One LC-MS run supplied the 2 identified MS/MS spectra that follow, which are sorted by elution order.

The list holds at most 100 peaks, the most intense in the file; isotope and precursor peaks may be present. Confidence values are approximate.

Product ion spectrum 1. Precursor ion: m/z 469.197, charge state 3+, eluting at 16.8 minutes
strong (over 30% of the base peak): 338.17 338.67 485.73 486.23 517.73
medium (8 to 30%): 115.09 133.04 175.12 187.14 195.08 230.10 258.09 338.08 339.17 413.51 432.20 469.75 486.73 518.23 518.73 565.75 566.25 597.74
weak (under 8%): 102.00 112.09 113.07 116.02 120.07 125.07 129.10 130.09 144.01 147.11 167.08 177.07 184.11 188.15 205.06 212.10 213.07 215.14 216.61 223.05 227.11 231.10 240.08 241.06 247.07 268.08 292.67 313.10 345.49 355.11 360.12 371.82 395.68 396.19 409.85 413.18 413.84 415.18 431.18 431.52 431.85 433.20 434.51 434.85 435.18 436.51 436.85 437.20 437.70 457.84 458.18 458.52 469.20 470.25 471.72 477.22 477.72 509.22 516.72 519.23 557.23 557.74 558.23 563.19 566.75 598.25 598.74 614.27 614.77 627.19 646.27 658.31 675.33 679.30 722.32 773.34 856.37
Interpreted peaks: 112.09 [imm. R-NH3]; 133.04 [imm. C(cam)]; 175.12 [y1]; 184.11 [a2]; 195.08 [b2-NH3]; 212.10 [b2]; 216.61 [y3^2+]; 338.17 [y5^2+]; 338.67 [y5^2+ iso1]; 339.17 [y5^2+ iso2]; 345.49 [y8^3+]; 355.11 [b3-NH3]; 360.12 [int PM(ox)D]; 395.68 [y6^2+]; 396.19 [y6^2+ iso1]; 415.18 [y3-NH3]; 431.18 [y10^3+]; 431.52 [y10^3+ iso1]; 431.85 [y10^3+ iso2]; 432.20 [y3]; 433.20 [y3 iso1]; 469.20 [prec^3+]; 485.73 [y8-CH4SO^2+]; 486.23 [y8-CH4SO^2+ iso1]; 486.73 [y8-CH4SO^2+ iso2]; 509.22 [y8-NH3^2+]; 517.73 [y8^2+]; 518.23 [y8^2+ iso1]; 518.73 [y8^2+ iso2]; 519.23 [y8^2+ iso3]; 565.75 [y9-CH4SO^2+]; 566.25 [y9-CH4SO^2+ iso1]; 566.75 [y9-CH4SO^2+ iso2]; 597.74 [y9^2+]; 598.25 [y9^2+ iso1]; 598.74 [y9^2+ iso2]; 614.27 [y10-CH4SO^2+]; 614.77 [y10-CH4SO^2+ iso1]; 646.27 [y10^2+]; 658.31 [y5-NH3]; 675.33 [y5]; 773.34 [y6-NH3]
Interpretation: NPC(cam)PM(ox)DSRPC(cam)R (99%)
Mods: carbamidomethylation on C3, oxidation on M5 and carbamidomethylation on C10; Monoisotopic mass: 1404.5697 Da; Bonds covered: 7 of 10; Source protein: Fibulin-7 (FBLN7, Q53RD9); Measured neutral mass: 1404.569 Da

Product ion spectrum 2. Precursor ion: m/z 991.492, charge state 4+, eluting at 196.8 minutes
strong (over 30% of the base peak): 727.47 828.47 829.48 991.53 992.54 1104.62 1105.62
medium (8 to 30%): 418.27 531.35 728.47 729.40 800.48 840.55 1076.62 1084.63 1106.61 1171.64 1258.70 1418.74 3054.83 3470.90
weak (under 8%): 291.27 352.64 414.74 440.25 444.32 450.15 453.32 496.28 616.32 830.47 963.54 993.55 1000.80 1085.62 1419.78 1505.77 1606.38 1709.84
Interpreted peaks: 414.74 [b7^2+]; 418.27 [y4]; 440.25 [int PTIQ]; 496.28 [b8^2+]; 531.35 [y5]; 616.32 [b5]; 727.47 [y7]; 728.47 [y7 iso1]; 729.40 [b6]; 800.48 [a7]; 828.47 [b7]; 829.48 [b7 iso1]; 840.55 [y8]; 1076.62 [a9]; 1084.63 [y10]; 1085.62 [y10 iso1]; 1104.62 [b9]; 1105.62 [b9 iso1]; 1171.64 [y11]; 1258.70 [y12]; 1418.74 [y13]; 1505.77 [y14]; 1709.84 [y16]
Interpretation: RVSWSLVYLPTIQSC(cam)WNYGFSC(cam)SSDELPVLGLTK (90%)
Mods: carbamidomethylation on C15 and carbamidomethylation on C22; Monoisotopic mass: 3961.9383 Da; Bonds covered: 15 of 33; Source protein: Galectin-3-binding protein (LGALS3BP, Q08380); Measured neutral mass: 3961.939 Da

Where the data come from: The sample is from Homo sapiens. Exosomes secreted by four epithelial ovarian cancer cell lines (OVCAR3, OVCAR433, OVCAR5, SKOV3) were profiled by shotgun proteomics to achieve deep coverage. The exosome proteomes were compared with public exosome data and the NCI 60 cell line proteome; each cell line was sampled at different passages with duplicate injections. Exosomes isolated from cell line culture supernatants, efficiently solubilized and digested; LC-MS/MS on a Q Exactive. Sample details: strain: SKOV3; material: exosomes from cell culture; health: epithelial ovarian cancer; method: Q Exactive LC-MS/MS. The digest was prepared with trypsin. Fragmented using HCD.